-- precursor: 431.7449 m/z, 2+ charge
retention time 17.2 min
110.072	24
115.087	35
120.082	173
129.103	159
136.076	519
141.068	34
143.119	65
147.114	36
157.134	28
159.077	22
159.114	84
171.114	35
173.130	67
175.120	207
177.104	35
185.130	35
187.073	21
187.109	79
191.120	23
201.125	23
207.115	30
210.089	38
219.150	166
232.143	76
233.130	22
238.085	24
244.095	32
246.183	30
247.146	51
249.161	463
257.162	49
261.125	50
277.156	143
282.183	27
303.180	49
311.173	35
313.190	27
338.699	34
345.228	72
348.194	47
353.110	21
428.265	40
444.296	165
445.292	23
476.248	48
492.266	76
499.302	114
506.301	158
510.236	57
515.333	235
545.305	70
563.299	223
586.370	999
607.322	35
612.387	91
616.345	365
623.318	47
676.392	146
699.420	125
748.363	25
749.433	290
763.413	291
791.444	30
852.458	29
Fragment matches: y(1) at 175.12, y(2) at 232.14, y(3) at 345.23, y(4) at 492.27, y(5) at 563.30, y(6) at 676.39, y(6)++ at 338.70, y(7) at 763.41, b(2) at 187.11, y(4)-CH4SO at 428.27, y(5)-CH4SO at 499.30, y(6)-CH4SO at 612.39, y(7)-CH4SO at 699.42, b(3)-H2O at 282.18, a(2) at 159.11
Assignment: VSLAM(ox)IGR (confidence 99%)
Calculated monoisotopic mass: 861.4742 Da; Mass error: +1.2 ppm; Share of listed intensity explained: 25%; Bonds covered: 7 of 7; Protein match: Mitochondrial-processing peptidase subunit beta (DEACI_0968, A0A8S0W9E5); Precursor neutral mass: 861.475 Da; Stretches of unproven order: none
Probably mixed in: LYAAGIVR [z=2] - b(2) at 277.16, b(3) at 348.19, y(4) at 444.30, y(5) at 515.33, y(6) at 586.37

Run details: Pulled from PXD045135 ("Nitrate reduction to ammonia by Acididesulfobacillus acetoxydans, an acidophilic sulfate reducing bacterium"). The analysed material came from Acididesulfobacillus acetoxydans. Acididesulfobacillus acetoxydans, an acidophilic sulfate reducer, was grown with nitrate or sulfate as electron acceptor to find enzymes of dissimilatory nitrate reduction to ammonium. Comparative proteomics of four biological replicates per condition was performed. Sample conditions: strain: DSM 29876; material: cells; medium: anoxic basal medium with glycerol and yeast extract; time: mid-exponential phase; treatment: nitrate as electron acceptor (20 mM nitrate). The peptides come from proteins digested with trypsin. Acquisition details: instrument Orbitrap Exploris 480, fragmentation HCD.